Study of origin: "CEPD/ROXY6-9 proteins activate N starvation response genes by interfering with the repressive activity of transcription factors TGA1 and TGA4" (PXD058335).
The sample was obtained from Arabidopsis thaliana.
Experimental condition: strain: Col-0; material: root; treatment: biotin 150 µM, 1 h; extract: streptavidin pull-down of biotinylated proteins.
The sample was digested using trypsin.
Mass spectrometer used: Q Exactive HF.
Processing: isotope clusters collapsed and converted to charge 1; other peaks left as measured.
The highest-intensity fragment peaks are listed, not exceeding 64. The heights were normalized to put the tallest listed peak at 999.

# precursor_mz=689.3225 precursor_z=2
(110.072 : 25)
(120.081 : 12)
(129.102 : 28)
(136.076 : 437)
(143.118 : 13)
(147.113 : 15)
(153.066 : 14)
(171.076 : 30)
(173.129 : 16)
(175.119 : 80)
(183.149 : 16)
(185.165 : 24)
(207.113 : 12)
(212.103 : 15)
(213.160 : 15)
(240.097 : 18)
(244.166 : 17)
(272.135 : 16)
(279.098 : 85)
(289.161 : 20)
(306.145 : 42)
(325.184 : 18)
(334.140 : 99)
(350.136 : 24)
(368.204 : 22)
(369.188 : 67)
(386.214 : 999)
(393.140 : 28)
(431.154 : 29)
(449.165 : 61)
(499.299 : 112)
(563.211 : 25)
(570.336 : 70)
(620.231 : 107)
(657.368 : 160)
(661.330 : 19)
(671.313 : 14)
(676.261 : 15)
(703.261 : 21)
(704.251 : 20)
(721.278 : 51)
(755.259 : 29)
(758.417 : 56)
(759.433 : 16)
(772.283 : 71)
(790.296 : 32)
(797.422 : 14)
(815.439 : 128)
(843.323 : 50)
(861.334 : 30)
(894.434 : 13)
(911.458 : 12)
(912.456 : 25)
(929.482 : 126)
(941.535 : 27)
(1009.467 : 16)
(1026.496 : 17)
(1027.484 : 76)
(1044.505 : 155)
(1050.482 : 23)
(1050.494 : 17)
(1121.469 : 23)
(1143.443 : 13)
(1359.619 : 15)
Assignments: imm(Y) = 136.076 | b_2-18 = 153.066 | b_2 = 171.076 | y_1 = 175.119 | int(PN) = 212.103 | y_2-17 = 272.135 | int(YD) = 279.098 | y_2 = 289.161 | a_3 = 306.145 | int(IPN) = 325.184 | b_3 = 334.140 | int(AYD) = 350.136 | y_3-18 = 368.204 | y_3-17 = 369.188 | y_3 = 386.214 | int(YDN) = 393.140 | b_4-18 = 431.154 | b_4 = 449.165 | y_4 = 499.299 | b_5 = 563.211 | y_5 = 570.336 | b_6 = 620.231 | y_6 = 657.368 | b_7-18 = 703.261 | b_7-17 = 704.251 | b_7 = 721.278 | y_7 = 758.417 | b_8-18 = 790.296 | y_8-18 = 797.422 | y_8 = 815.439 | b_9-18 = 861.334 | y_9-17 = 912.456 | y_9 = 929.482 | y_10-18 = 1026.496 | y_10-17 = 1027.484 | y_10 = 1044.505
Best hit: [Formyl]-AAYDNGTSAIPNR [strong, 90%]
Theoretical neutral mass: 1376.6321 Da
Matched intensity: 85%
Precursor neutral mass: 1376.630 Da
Residues the ladder does not order: A1-A2